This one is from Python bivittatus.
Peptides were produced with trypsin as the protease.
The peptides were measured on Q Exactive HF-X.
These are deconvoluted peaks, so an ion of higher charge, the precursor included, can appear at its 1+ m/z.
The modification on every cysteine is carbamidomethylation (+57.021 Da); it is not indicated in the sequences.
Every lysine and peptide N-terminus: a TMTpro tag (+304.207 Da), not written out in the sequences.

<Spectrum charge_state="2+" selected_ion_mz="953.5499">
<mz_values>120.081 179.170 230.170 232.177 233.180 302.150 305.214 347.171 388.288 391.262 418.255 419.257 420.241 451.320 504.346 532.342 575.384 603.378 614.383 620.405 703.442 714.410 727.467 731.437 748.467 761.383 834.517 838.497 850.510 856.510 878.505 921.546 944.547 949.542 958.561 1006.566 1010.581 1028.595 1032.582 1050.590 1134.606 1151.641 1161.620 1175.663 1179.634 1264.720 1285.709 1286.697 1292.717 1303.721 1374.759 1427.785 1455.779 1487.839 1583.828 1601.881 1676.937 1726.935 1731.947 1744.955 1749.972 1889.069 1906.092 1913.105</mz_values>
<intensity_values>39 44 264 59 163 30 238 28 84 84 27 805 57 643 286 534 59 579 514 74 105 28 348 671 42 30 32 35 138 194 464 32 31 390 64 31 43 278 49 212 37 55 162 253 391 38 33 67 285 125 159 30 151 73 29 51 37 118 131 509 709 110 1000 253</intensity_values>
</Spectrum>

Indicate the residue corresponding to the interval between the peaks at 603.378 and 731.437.
The residue mass of glutamine (Q) is 128.059, which matches the gap of 128.059.

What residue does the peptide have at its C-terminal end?
Lysine, i.e. K.

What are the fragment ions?
451.320: y1 +K
614.383: y2 +Y
727.467: y3 +L
856.510: y4 +E
1028.595: y6 +AT
1175.663: y7 +F
1303.721: y8 +Q
1374.759: y9 +A
1487.839: y10 +I
419.257: b1 +N
532.342: b2 +I
603.378: b3 +A
731.437: b4 +Q
878.505: b5 +F
949.542: b6 +A
1050.590: b7 +T
1179.634: b8 +E
1292.717: b9 +L
1455.779: b10 +Y
838.497: y4-H2O
1010.581: y6-H2O
1285.709: y8-H2O
1286.697: y8-NH3
714.410: b4-NH3
1032.582: b7-H2O
1161.620: b8-H2O
391.262: a1
504.346: a2
575.384: a3
703.442: a4
850.510: a5
921.546: a6
1151.641: a8
1264.720: a9
1427.785: a10
944.547: precursor-H2O(2+)
1906.092: precursor
347.171: int. AQF
120.081: immonium F
305.214: whole tag

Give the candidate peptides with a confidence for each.
NIAQFATELYK
Match probability: 0.99